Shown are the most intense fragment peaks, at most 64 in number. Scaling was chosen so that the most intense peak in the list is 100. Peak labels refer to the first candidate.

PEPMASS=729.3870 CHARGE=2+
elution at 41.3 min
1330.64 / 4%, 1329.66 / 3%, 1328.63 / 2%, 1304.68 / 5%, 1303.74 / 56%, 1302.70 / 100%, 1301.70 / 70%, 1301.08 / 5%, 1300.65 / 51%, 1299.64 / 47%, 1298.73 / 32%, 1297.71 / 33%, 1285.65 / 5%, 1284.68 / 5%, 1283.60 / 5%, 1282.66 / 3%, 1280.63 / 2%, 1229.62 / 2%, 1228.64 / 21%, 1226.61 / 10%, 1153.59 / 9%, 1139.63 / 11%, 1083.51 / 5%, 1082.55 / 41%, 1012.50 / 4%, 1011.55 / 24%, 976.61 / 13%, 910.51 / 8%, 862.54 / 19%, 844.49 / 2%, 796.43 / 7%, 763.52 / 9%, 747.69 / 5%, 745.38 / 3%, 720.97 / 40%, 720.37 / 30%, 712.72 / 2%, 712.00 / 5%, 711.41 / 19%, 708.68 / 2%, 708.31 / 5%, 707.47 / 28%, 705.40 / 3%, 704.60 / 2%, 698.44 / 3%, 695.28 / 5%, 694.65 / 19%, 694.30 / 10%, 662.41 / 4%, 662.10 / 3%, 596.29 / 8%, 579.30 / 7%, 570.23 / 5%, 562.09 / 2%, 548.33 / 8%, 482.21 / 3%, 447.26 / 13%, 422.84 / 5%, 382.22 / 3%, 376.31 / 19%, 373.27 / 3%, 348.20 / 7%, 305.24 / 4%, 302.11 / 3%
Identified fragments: 482.21 y4+, 596.29 y5+, 796.43 y7+, 910.51 y8+, 1011.55 y9+, 1082.55 y10+, 376.31 b1+, 447.26 b2+, 548.33 b3+, 662.41 b4+, 763.52 b5+, 862.54 b6+, 976.61 b7+, 1139.63 b8+, 1226.61 b9+, 1283.60 b10+, 302.11 y3-NH3+, 579.30 y5-NH3+, 745.38 b5-H2O+, 844.49 b6-H2O+, 720.37 parent-H2O++, 1012.50 y9+ 13C, 1083.51 y10+ 13C, 1284.68 b10+ 13C
Best match: [TMTpro]-AATNTVNYSGR
Confidence: confident, 99%
Mods: a TMTpro tag on the N-terminus; Share of listed intensity explained: 29%; Bond coverage: 10 of 10; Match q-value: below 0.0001; Measured neutral mass: 1456.759 Da; Order not shown by the fragments: none

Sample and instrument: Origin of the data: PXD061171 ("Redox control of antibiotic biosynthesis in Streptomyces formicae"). This one is from Streptomyces formicae. Recorded for this sample: material: whole-cell biomass; medium: SFM agar; time: 5 days growth. Protein digestion was performed with trypsin. Tandem mass spectra were obtained on Orbitrap Eclipse by means of CID fragmentation. Expect fragment mass errors of up to 0.5 m/z.